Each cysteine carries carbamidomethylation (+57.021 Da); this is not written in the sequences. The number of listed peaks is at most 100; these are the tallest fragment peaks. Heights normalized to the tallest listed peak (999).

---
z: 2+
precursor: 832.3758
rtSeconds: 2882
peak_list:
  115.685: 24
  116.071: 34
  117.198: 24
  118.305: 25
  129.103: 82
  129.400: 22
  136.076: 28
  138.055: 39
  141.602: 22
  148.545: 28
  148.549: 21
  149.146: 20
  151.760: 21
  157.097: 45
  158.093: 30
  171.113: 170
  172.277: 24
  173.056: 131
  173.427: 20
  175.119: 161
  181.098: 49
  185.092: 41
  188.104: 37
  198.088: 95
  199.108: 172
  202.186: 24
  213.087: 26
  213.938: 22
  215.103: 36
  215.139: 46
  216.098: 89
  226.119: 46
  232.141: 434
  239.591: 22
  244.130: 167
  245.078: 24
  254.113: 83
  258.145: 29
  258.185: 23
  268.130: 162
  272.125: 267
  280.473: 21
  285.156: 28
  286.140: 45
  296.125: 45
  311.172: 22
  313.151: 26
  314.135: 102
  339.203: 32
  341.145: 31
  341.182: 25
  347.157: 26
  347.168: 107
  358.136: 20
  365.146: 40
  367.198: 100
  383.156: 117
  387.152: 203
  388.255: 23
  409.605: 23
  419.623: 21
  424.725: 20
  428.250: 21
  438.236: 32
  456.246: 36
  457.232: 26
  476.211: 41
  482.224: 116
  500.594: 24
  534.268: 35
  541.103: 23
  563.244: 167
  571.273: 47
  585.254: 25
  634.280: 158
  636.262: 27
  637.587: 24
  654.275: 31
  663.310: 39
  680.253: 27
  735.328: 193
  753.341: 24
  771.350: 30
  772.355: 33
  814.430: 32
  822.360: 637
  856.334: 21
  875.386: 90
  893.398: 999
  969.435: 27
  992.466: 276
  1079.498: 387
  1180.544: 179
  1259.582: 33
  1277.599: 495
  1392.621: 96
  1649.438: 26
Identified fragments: 175.119 y(1), 232.141 y(2), 347.168 y(3), 476.211 y(4), 563.244 y(5), 634.280 y(6), 735.328 y(7), 822.360 y(8), 893.398 y(9), 992.466 y(10), 1079.498 y(11), 1180.544 y(12), 1277.599 y(13), 1392.621 y(14), 173.056 b(2), 272.125 b(3), 387.152 b(4), 585.254 b(6), 771.350 b(8), 158.093 y(1)-17, 875.386 y(9)-18, 1259.582 y(13)-18, 254.113 b(3)-18, 654.275 b(7)-18, 753.341 b(8)-18, 244.130 a(3), 129.103 internal-GV-28, 157.097 internal-GV, 171.113 internal-VA, 181.098 internal-PT-18, 185.092 internal-DP-28, 199.108 internal-PT, 213.087 internal-DP, 215.103 internal-VD, 245.078 internal-ED, 258.145 internal-SVA, 268.130 internal-PTS-18, 286.140 internal-PTS, 296.125 internal-DPT-18, 314.135 internal-DPT, 347.157 internal-STAS, 456.246 internal-PTSVA
Candidate: DGVDPTSVASTASEDGR
Estimated probability: 0.99
PTMs: none; Precursor error: +2.3 ppm; Share of listed intensity explained: 78%; Backbone bonds with an ion: 15 of 16; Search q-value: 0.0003; Measured neutral mass: 1662.737 Da; Termini: one end was not made by the enzyme; Order not shown by the fragments: D1-G2

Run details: Digestion was done with trypsin. Acquisition was done on Q Exactive.